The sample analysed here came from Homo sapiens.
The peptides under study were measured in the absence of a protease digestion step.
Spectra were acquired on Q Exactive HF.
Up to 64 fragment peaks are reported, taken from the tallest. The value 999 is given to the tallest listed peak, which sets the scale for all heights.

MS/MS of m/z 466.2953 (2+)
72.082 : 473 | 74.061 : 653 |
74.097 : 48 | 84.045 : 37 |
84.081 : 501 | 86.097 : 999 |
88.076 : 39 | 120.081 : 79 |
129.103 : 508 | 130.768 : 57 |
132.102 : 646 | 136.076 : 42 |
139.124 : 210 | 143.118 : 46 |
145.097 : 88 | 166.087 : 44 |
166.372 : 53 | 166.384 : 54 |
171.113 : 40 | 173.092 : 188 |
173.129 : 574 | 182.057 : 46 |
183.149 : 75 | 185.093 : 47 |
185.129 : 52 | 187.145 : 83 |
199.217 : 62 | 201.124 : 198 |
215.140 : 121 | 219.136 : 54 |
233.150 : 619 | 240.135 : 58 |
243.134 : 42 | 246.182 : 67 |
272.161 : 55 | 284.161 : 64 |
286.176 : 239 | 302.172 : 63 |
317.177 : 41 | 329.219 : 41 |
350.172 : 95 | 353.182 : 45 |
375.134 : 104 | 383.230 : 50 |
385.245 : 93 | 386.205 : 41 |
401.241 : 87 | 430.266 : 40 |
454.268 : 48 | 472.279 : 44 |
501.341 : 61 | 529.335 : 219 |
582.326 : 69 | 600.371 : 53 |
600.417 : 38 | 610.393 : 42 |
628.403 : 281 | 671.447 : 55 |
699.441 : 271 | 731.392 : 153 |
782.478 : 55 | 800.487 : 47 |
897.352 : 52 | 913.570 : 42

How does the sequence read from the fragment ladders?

The precursor ion (m/z 466.2953, charge 2+) has a neutral mass of 930.576 Da.

b series, N-terminal residue first, counted from a proton (1.007):
b(n) 329.219: +328.212 = a gap, not read here
b(n) 430.266: +101.047 = T
b(n) 529.335: +99.069 = V
b(n) 628.403: +99.068 = V
b(n) 699.441: +71.038 = A
b(n) 800.487: +101.046 = T
Subtracting water and the last b ion from MH+: 113.09 = L/I

That gives [328.212]TVVATL; these steps do not settle the rest. Read L as L or I.

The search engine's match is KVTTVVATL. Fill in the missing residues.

The gap of 328.212 is KVT, calculated 328.211.
Whole peptide: calculated 930.575 Da, measured 930.576.

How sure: 99%
Identified fragments:
- 86.097: imm. L/I
- 74.061: imm. T
- 132.102: y1
- 233.150: y2
- 173.129: VT-CO internal
- 84.081: imm. K-NH3
- 72.082: imm. V
- 628.403: b6
- 699.441: b7
- 286.176: y3-H2O
- 529.335: b5
- 201.124: VT internal
- 173.092: AT internal
- 215.140: y2-H2O
- 385.245: y4-H2O
- 145.097: AT-CO internal
- 401.241: VTTV internal
- 284.161: VTT-H2O internal
- 302.172: VTT internal
- 501.341: a5
- 782.478: b8-H2O
- 671.447: a7
- 272.161: VAT internal
- 800.487: b8
- 143.118: VA-CO internal
- 610.393: b6-H2O
- 329.219: b3
- 171.113: VA internal
- 430.266: b4